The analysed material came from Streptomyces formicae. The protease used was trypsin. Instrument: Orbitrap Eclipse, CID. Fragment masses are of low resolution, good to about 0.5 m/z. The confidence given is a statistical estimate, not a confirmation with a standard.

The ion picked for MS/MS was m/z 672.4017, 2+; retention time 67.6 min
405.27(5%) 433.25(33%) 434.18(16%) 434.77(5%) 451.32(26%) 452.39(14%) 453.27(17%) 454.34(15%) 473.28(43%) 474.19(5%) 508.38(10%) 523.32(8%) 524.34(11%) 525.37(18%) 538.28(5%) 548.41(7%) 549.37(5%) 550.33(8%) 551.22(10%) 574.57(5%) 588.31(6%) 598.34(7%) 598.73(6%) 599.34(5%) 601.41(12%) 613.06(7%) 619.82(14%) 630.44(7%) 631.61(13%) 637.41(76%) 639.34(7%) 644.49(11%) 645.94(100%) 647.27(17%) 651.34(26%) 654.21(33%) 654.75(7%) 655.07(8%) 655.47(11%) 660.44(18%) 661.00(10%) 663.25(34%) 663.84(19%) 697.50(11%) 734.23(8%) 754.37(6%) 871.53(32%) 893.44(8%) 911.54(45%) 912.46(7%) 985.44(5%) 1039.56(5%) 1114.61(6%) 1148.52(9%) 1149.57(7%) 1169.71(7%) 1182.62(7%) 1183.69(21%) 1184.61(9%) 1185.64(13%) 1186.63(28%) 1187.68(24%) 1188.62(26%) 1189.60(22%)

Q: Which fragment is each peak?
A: y4 473.28, y5 588.31, y8 911.54, b1 433.25, b5 871.53, b6 985.44, b8 1169.71, y8-H2O 893.44, a1 405.27, parent-H2O^2 663.25, y4 M+1 474.19, y8 M+1 912.46

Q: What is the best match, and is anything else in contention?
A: [+304.2071]-QPLLDNIAR, probability 99%

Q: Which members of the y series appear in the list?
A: y4, y5 and y8.

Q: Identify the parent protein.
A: Methyltransferase domain-containing protein (KY5_6798, A0A291QJY1), residues 136 to 144.

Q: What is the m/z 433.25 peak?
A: Ion: b1. m/z: 433.25. Corresponds to the first residue (Q), charge 1+.

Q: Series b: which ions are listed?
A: b1, b5, b6 and b8.